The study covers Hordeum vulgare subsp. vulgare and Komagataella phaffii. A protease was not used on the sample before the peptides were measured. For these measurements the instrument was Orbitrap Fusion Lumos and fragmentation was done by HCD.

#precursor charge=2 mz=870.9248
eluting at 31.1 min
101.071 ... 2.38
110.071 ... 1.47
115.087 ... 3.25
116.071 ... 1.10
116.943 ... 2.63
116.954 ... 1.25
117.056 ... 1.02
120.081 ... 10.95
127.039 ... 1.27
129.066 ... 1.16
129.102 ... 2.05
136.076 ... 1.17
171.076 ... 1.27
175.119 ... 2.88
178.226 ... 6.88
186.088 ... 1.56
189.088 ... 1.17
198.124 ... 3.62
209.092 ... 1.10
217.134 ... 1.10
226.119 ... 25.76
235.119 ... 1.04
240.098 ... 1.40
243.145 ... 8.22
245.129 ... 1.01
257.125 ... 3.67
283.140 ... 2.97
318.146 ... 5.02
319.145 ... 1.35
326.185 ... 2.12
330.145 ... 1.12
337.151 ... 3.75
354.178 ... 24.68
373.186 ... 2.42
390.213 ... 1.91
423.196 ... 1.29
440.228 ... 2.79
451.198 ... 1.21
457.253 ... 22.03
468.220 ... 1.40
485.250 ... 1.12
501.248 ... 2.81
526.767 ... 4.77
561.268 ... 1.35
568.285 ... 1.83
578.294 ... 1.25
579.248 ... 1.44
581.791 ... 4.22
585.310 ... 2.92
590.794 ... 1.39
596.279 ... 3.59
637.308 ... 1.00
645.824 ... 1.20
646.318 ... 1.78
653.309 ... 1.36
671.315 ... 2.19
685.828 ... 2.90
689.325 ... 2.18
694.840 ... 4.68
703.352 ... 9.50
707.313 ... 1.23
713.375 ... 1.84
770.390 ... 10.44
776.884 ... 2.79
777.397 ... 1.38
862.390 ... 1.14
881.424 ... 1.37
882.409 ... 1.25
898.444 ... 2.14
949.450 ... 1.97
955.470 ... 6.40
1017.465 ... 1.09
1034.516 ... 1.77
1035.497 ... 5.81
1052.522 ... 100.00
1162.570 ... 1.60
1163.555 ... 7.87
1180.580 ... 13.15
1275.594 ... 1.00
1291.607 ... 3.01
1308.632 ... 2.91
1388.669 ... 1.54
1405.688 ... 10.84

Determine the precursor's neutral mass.
Applying (m/z − 1.00728) × 2 yields 1739.835 Da.

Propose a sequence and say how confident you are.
{"STFPQQPGQGQQPGQR": "99%"}

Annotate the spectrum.
175.12 [y1]; 457.25 [y4]; 585.31 [y5]; 713.38 [y6]; 770.39 [y7]; 898.44 [y8]; 955.47 [y9]; 1052.52 [y10]; 526.77 [y10^2]; 1180.58 [y11]; 590.79 [y11^2]; 1308.63 [y12]; 1405.69 [y13]; 703.35 [y13^2]; 776.88 [y14^2]; 189.09 [b2]; 561.27 [b5]; 689.33 [b6]; 440.23 [y4-NH3]; 568.29 [y5-NH3]; 881.42 [y8-NH3]; 1035.50 [y10-NH3]; 1163.56 [y11-NH3]; 1291.61 [y12-NH3]; 646.32 [y12-NH3^2]; 1388.67 [y13-NH3]; 694.84 [y13-NH3^2]; 171.08 [b2-H2O]; 318.15 [b3-H2O]; 671.32 [b6-H2O]; 186.09 [internal-GQ]; 198.12 [internal-PQ-CO]; 217.13 [internal-FP-CO]; 226.12 [internal-PQ]; 245.13 [internal-FP]; 257.13 [internal-QQ]; 283.14 [internal-QPG]; 354.18 [internal-PQQ]; 373.19 [internal-FPQ]; 468.22 [internal-PGQGQ]; 501.25 [internal-FPQQ]; 596.28 [internal-PGQGQQ]; 101.07 [imm Q]; 120.08 [imm F]

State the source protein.
D hordein (A0A8I6WKF6, Hordeum vulgare), residues 171 to 186; the same sequence is also encoded elsewhere (other genes: 2).

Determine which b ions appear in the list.
b2, b5 and b6.

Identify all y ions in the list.
y1, y4, y5, y6, y7, y8, y9, y10, y11, y12, y13 and y14.

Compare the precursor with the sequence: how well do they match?
Using the theoretical m/z of 870.9242, one obtains an error of +0.6 ppm.